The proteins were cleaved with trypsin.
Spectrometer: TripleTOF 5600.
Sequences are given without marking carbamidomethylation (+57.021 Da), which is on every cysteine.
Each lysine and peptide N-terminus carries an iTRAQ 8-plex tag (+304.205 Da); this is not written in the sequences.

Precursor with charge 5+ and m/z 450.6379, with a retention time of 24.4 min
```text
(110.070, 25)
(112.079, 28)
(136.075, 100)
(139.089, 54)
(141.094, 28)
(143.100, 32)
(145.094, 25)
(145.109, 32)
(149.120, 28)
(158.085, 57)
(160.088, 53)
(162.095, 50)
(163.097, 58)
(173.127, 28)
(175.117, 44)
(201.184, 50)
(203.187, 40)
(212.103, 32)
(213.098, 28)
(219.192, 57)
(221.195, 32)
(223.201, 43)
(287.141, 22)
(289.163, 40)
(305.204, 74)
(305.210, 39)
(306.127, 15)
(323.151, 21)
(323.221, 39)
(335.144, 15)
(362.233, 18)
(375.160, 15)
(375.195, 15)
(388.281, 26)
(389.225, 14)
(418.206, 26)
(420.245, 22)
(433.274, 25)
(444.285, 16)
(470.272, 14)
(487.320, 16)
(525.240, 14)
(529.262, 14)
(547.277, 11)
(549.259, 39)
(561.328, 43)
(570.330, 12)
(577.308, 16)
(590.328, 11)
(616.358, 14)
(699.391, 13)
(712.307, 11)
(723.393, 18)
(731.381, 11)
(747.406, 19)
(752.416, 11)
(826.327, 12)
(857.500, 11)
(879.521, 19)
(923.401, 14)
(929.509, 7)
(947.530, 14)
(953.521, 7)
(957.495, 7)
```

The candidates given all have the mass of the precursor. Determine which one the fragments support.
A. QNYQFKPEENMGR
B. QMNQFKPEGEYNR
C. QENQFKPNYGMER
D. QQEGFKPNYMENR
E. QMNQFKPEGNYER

Option D.

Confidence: secure
Peak assignments:
ion	m/z
immonium Y	136.075
y1	175.117
y2	289.163
y3	418.206
b1	433.274
b2	561.328
y5	712.307
b4	747.406
y7	923.401